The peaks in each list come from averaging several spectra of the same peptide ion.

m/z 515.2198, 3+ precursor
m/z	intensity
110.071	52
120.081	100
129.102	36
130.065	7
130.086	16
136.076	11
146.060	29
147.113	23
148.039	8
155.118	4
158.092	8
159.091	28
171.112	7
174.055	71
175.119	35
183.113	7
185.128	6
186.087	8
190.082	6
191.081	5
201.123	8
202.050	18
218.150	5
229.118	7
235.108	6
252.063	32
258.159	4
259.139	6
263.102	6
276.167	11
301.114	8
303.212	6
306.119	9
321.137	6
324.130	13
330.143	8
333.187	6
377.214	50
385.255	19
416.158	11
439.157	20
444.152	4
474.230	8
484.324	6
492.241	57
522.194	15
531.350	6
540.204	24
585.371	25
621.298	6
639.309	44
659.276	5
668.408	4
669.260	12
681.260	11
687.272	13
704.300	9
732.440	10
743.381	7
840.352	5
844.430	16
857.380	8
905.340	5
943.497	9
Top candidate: ADHDTFW(+31.99)FDTTR
Certainty: almost certain, 99%
Mods: dioxidation on W7
Chemical formula: C68H90N18O24
Matched intensity: 53%
Cleavages seen: 9 of 11
Peaks accounted for: 120.081: imm(F); 492.241: y4; 110.071: imm(H); 377.214: y3; 639.309: y5; 175.119: y1; 159.091: imm(W); 540.204: b5; 439.157: b4; 522.194: b5-H2O; 687.272: b6; 324.130: b3; 669.260: b6-H2O; 276.167: y2; 306.119: b3-H2O; 474.230: y4-H2O; 158.092: y1-NH3; 857.380: y6; 259.139: y2-NH3; 235.108: internal FD-CO; 263.102: internal FD; 621.298: y5-H2O; 840.352: y6-NH3; 659.276: a6; 905.340: b7; 258.159: y2-H2O

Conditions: Sample from Escherichia coli. Frag. method: HCD.